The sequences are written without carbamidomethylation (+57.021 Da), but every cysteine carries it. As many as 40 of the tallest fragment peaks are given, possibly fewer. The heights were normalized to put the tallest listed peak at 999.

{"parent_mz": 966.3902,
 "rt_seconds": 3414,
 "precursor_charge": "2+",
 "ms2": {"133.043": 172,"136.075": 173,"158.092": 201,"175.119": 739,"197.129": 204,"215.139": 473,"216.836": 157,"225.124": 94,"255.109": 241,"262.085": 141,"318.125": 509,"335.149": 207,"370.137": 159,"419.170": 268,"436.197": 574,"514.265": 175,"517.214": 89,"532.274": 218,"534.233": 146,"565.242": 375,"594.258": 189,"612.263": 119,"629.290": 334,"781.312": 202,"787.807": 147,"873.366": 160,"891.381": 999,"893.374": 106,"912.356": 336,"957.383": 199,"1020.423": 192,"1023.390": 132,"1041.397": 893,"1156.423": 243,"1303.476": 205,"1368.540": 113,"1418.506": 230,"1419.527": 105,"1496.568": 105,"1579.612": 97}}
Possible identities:
- ELDRDFDEMSEETCR: confident
Calculated monoisotopic mass: 1930.7673 Da | Error: -0.8 ppm | Explained intensity: 84% | Precursor neutral mass: 1930.766 Da | Order not fixed by the main ion series: E1-D3, S10-E11
Peaks accounted for:
175.119 → y(1)+
335.149 → y(2)+
436.197 → y(3)+
565.242 → y(4)+
781.312 → y(6)+
912.356 → y(7)+
1041.397 → y(8)+
1156.423 → y(9)+
1303.476 → y(10)+
1418.506 → y(11)+
787.807 → y(12)++
514.265 → b(4)+
629.290 → b(5)+
891.381 → b(7)+
1020.423 → b(8)+
1496.568 → b(12)+
158.092 → y(1)-NH3+
318.125 → y(2)-NH3+
419.170 → y(3)-NH3+
1023.390 → y(8)-H2O+
893.374 → y(14)-NH3++
225.124 → b(2)-H2O+
612.263 → b(5)-NH3+
873.366 → b(7)-H2O+
1579.612 → b(13)-H2O+
215.139 → a(2)+
957.383 → precursor-H2O++
262.085 → internal TC
534.233 → internal DRDF
133.043 → imm C(cam)

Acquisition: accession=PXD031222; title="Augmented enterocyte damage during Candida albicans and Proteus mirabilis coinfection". Organisms in this study: Candida albicans and Proteus mirabilis HI4320. Sample details: strain: HI4320; medium: KBM cell culture medium; treatment: none (unconditioned medium); time: 5 h. Protease used: trypsin. Acquired on Q Exactive HF.